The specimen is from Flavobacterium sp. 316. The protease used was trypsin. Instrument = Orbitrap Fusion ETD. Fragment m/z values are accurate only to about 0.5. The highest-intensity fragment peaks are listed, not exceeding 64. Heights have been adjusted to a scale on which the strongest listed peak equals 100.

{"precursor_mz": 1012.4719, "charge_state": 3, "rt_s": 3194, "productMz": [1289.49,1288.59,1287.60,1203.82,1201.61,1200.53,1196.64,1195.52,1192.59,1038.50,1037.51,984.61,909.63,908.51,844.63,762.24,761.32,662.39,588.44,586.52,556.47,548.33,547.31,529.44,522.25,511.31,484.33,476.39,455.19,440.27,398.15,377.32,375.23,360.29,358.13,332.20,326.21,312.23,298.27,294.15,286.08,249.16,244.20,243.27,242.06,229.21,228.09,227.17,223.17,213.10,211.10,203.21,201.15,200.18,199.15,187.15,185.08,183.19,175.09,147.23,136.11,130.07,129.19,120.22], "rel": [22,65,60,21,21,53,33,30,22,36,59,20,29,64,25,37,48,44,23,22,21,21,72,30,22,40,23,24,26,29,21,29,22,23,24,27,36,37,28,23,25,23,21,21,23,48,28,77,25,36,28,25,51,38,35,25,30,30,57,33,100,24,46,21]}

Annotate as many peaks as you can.
imm Y	136.11
y5	547.31
y8	908.51
y11	1287.60
y9	1037.51
y1	175.09
y10	1200.53
y7 or b13++	761.32
y6	662.39
b2-H2O	213.10
y9 isotope	1038.50
b10	1195.52
y8 isotope	909.63
y3	377.32
b4-H2O	440.27
y4	476.39
y5 isotope	548.33
y10 isotope	1201.61
imm F	120.22

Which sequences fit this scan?
ETVQAMEKDYPEVEVSYEFVDAVAMR
Confidence: high, 99%

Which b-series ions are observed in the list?
b10.

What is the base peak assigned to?
The identity of the m/z 136.11 peak is imm Y: the immonium ion of tyrosine.

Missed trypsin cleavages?
1 skipped, after K8.

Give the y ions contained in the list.
y1, y3, y4, y5, y6, y8, y9, y10 and y11.